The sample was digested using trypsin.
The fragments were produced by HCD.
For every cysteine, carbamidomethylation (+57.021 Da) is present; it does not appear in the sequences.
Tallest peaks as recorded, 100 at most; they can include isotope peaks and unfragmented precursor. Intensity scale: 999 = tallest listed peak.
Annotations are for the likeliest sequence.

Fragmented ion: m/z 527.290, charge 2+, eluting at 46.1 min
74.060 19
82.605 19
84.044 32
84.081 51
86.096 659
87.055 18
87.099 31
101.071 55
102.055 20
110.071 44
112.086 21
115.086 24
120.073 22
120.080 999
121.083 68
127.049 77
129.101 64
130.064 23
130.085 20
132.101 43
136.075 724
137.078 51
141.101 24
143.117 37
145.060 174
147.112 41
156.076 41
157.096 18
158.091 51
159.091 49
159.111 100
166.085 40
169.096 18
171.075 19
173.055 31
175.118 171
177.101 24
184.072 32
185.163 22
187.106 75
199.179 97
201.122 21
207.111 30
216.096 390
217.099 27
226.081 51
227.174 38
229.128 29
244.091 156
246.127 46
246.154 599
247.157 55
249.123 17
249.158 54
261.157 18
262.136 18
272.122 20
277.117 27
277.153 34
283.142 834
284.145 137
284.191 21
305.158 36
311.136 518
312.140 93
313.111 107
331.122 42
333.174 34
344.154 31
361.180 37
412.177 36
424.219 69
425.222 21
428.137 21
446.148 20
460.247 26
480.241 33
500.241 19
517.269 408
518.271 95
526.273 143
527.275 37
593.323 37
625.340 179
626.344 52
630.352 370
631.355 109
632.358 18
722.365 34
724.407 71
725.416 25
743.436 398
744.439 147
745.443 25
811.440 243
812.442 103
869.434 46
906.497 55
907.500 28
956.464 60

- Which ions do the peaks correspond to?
  86.096 (imm. L/I) | 87.099 (imm. L/I isotope) | 112.086 (imm. R-NH3) | 120.080 (imm. F) | 121.083 (imm. F isotope) | 129.101 (internal-GV-CO) | 136.075 (imm. Y) | 137.078 (imm. Y isotope) | 157.096 (internal-GV) | 158.091 (y1-NH3) | 175.118 (y1) | 199.179 (internal-LL-CO) | 227.174 (internal-LL) | 229.128 (y2-NH3) | 246.154 (y2) | 247.157 (y2 isotope) | 249.158 (internal-YL-CO) | 272.122 (internal-GVD) | 277.153 (internal-YL) | 283.142 (a2) | 284.145 (a2 isotope) | 311.136 (b2) | 312.140 (b2 isotope) | 344.154 (y3-NH3) | 361.180 (y3) | 424.219 (b3) | 425.222 (b3 isotope) | 460.247 (y4) | 500.241 (y5-NH3) | 517.269 (y5) | 518.271 (y5 isotope) | 630.352 (y6) | 631.355 (y6 isotope) | 632.358 (y6 2nd isotope) | 743.436 (y7) | 744.439 (y7 isotope) | 745.443 (y7 2nd isotope) | 906.497 (y8) | 907.500 (y8 isotope)

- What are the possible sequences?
  FYLLGVDAR (prob. 0.99)

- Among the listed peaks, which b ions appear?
  b2 and b3.

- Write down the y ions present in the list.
  y1, y2, y3, y4, y5, y6, y7 and y8.